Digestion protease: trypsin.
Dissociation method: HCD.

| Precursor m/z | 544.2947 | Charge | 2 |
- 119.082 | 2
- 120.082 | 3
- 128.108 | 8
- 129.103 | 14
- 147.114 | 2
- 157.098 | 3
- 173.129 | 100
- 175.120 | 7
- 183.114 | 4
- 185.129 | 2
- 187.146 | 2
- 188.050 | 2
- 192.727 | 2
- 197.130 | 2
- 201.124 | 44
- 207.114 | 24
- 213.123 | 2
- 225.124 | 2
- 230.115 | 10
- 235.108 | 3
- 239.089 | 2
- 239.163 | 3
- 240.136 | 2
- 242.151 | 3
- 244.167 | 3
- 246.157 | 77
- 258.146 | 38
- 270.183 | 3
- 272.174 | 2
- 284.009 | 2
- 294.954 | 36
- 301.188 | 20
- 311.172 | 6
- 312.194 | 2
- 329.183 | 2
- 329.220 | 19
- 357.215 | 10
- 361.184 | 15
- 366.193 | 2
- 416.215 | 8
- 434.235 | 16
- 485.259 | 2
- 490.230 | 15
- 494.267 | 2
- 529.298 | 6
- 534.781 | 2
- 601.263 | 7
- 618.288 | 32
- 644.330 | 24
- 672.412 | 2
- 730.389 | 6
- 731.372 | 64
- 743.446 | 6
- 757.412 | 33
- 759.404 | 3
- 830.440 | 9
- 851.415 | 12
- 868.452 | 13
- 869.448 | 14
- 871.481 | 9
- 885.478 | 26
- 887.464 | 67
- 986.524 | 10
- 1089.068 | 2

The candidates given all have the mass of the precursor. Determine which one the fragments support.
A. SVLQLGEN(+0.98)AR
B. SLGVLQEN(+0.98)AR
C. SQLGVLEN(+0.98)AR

Option: B; peptide: SLGVLQEN(+0.98)AR.

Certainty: almost certain, 99%
Fragment assignments: {"y1": 175.120, "y2": 246.157, "y3": 361.184, "y4": 490.230, "y5": 618.288, "y6": 731.372, "y6(2+)": 366.193, "y7": 830.440, "y8": 887.464, "b2": 201.124, "b3": 258.146, "b4": 357.215, "y5-17": 601.263, "y8-18": 869.448, "b2-18": 183.114, "b3-18": 240.136, "a2": 173.129, "a4": 329.220, "GV-28 internal": 129.103, "GV internal": 157.098, "LQ internal": 242.151, "LGV internal": 270.183}